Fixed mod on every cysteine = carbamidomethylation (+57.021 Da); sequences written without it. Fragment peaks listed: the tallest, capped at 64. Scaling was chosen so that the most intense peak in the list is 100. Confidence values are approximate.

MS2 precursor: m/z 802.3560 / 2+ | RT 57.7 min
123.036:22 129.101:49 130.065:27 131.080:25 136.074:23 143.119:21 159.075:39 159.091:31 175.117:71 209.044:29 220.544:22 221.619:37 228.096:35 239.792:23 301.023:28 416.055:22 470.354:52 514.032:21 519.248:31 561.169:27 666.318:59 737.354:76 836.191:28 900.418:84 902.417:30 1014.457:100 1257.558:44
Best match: TGSTGWNYAFNTER
Confidence in the match: 0.99
Close rivals: none
Formula: C70H98N20O24; Calculated monoisotopic mass: 1602.7063 Da; Precursor mass error: -5.5 ppm; Backbone bonds with an ion: 8 of 13; Organism: Nitrospira moscoviensis; Measured neutral mass: 1602.697 Da; Stretches of unproven order: T1-G2, S3-T4, G5-W6, N11-E13
Ions assigned:
175.117 → y1
519.248 → y4
666.318 → y5
737.354 → y6
900.418 → y7
1014.457 → y8
1257.558 → y10
159.075 → b2
228.096 → b3-H2O
131.080 → a2
136.074 → immonium Y
159.091 → immonium W

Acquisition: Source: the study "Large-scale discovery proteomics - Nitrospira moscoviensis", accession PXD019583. The sample under study is from Nitrospira moscoviensis. Conditions of this sample: run type: fraction series; strain: M-1; genome: NZ_CP011801.1; material: cells; medium: NOB mineral salts medium with nitrite; setting: membrane bioreactor, steady state; extract: soluble protein fraction, high pH reversed-phase fractionated; fraction: high pH fraction 4. The digesting enzyme was trypsin. The data come from Q Exactive.